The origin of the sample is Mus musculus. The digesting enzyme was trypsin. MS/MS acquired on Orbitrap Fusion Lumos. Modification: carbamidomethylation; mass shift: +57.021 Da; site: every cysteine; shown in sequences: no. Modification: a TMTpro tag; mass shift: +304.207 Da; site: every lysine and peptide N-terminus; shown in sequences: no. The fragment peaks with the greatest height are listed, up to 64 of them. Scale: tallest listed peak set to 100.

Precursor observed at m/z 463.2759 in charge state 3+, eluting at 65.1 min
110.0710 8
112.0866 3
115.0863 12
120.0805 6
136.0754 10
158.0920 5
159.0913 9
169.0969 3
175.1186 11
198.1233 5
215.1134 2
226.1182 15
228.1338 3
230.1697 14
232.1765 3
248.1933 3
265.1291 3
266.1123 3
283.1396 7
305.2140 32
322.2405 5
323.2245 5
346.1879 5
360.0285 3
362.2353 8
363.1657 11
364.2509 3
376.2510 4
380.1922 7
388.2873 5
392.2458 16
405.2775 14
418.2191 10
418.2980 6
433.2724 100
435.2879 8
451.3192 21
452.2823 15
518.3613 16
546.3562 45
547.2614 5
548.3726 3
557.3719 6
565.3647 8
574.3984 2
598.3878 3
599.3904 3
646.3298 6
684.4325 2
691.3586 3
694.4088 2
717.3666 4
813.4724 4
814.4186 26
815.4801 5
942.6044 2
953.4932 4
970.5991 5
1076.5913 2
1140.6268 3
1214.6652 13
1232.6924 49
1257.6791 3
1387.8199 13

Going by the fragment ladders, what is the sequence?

The precursor ion (m/z 463.2759, charge 3+) has a neutral mass of 1386.806 Da.

y fragments, read from the C-terminus, starting with one water and one proton (19.018):
y1 175.1186: +156.1008 = R
y3 418.2191: +243.1005 = maybe D + Q, or E + N, or G + W; order not shown
y4 547.2614: +129.0423 = E
y5 646.3298: +99.0684 = V
y6 717.3666: +71.0368 = A
y7 814.4186: +97.0520 = P
MH+ exceeds the last y ion by 573.39, corresponding to maybe L/I + R, after taking off the terminal +304.21; order not shown

Here is the b series, read from the N-terminus and starting from a proton (1.007):
b1 418.2980: +417.2907 = L/I with the terminal +304.21
b2 574.3984: +156.1004 = R
b? 970.5991: +396.2007 = an open gap
Final b -> MH+ less water: 399.20 = an open gap

Combined: LRPAVE<243.1005>R. These steps give only the mass of each gap. Each L may be isoleucine.

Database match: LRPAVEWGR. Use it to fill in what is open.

Gap 243.1005 -> WG (243.101)
Calculated mass 1386.806 Da; observed 1386.806 Da.

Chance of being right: 0.99
Annotation: 305.2140 whole tag | 814.4186 y7 | 175.1186 y1 | 418.2191 y3 | 159.0913 imm. W | 557.3719 b2-17 | 418.2980 b1 | 646.3298 y5 | 158.0920 y1-17 | 547.2614 y4 | 970.5991 b6 | 717.3666 y6 | 953.4932 y8-17 | 112.0866 imm. R-17 | 265.1291 y4-18^2 | 574.3984 b2 | 694.4088 precursor^2 | 942.6044 a6 | 215.1134 y2-17